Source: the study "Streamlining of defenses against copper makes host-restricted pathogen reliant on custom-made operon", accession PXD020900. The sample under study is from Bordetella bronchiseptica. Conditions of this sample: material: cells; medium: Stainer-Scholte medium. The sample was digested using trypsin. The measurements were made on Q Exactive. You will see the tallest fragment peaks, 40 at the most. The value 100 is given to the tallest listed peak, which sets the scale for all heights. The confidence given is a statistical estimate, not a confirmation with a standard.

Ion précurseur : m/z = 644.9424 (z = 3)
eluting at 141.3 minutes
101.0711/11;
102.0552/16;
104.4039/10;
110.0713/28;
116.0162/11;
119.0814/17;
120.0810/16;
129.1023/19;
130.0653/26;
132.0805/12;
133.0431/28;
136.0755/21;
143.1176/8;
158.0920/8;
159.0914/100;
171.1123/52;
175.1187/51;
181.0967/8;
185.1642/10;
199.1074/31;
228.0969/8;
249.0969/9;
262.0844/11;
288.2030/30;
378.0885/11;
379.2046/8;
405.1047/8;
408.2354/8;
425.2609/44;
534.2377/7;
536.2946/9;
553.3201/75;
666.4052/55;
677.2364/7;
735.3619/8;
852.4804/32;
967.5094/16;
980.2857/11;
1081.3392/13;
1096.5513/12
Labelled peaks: 175.1187 (y1 +R), 288.2030 (y2 +L), 425.2609 (y3 +H), 553.3201 (y4 +Q), 666.4052 (y5 +L), 852.4804 (y6 +W), 967.5094 (y7 +D), 1096.5513 (y8 +E), 199.1074 (b2 +TP), 677.2364 (b6), 1081.3392 (b9 +C(+57.02)ED), 158.0920 (y1-NH3), 408.2354 (y3-NH3), 536.2946 (y4-NH3), 181.0967 (b2-H2O), 171.1123 (a2), 262.0844 (int. TC(+57.02)), 378.0885 (int. C(+57.02)GC(+57.02)), 405.1047 (int. C(+57.02)ED), 101.0711 (immonium Q), 102.0552 (immonium E), 110.0713 (immonium H), 133.0431 (immonium C(cam)), 159.0914 (immonium W)
Potential peptides:
1. TPTC(+57.02)GC(+57.02)C(+57.02)EDWLQHLR: 99%
Calculated monoisotopic mass: 1931.8077 Da; Precursor mass error: -1.2 ppm; Bonds covered: 10 of 14; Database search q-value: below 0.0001; From protein: PF04214 family protein (L490_4296, A0ABR4RI35); Protein's organism: Bordetella bronchiseptica; Residues whose order the peaks leave open: T1-P2, T3-C6